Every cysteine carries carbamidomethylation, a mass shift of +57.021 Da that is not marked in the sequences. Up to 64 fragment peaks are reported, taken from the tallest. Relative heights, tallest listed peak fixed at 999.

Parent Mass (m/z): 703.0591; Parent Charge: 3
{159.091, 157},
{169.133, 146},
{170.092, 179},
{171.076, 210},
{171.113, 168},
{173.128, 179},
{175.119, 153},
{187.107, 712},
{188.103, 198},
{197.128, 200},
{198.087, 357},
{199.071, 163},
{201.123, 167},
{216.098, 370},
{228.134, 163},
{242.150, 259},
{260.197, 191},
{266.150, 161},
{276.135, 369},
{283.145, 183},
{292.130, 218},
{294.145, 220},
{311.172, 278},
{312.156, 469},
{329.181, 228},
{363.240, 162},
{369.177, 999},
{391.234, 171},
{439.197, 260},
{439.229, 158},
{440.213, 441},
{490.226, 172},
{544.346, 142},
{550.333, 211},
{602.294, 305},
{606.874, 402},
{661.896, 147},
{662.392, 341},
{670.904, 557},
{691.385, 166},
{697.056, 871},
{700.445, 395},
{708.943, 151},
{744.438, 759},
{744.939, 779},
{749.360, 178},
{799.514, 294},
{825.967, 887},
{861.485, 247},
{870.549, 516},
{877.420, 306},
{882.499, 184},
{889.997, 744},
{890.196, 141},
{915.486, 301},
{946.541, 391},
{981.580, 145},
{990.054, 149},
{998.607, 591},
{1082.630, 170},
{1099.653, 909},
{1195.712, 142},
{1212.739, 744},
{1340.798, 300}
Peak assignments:
- y2 +LK, 260.197
- y5 +LGN, 544.346
- y6 +R, 700.445
- y7 +V, 799.514
- y8 +A, 870.549
- y9 +Q, 998.607
- y10 +T, 1099.653
- y10^2, 550.333
- y11 +L, 1212.739
- y11^2, 606.874
- y12 +Q, 1340.798
- y12^2, 670.904
- y13^2 +F, 744.438
- y14^2 +Y, 825.967
- y15^2 +A, 861.485
- y16^2 +G, 889.997
- y17^2 +L, 946.541
- y18^2 +S, 990.054
- b2 +QS, 216.098
- b3 +L, 329.181
- y9-NH3, 981.580
- y10-NH3, 1082.630
- y11-NH3, 1195.712
- y12-H2O^2, 661.896
- y12-NH3^2, 662.392
- b2-H2O, 198.087
- b2-NH3, 199.071
- b3-H2O, 311.172
- b3-NH3, 312.156
- b4-NH3, 369.177
- b5-H2O, 439.229
- b5-NH3, 440.213
- b6-H2O, 602.294
- b7-H2O, 749.360
- b8-H2O, 877.420
- b17-H2O^2, 915.486
- a2, 188.103
- parent-H2O^3, 697.056
- int(LG), 171.113
- int(SL-CO), 173.128
- int(SL), 201.123
- int(NL), 228.134
- int(QL), 242.150
- int(FQ), 276.135
- int(GAY), 292.130
- int(YFQ), 439.197
- y13^2 13C, 744.939
Top candidate: QSLGAYFQLTQAVRLGNLK [almost certain, 99%]
PTMs: none
Error: -1.5 ppm
Share of listed intensity explained: 84%
Cleavages seen: 15 of 18
Protein match: Probable 26S proteasome non-ATPase regulatory subunit 3 (Rpn3, P25161)
Neutral mass: 2106.155 Da
Order taken from the database: L15-N17, L18-K19

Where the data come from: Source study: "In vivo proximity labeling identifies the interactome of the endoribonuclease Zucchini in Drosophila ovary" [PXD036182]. The sample analysed here came from Drosophila melanogaster. Sample details: material: ovary; genotype: transgenic Zucchini-TurboID; treatment: bait: Zucchini-TurboID; extract: streptavidin-enriched biotinylated peptides. Digest: trypsin. Fragmentation by HCD; spectra measured on Orbitrap Eclipse.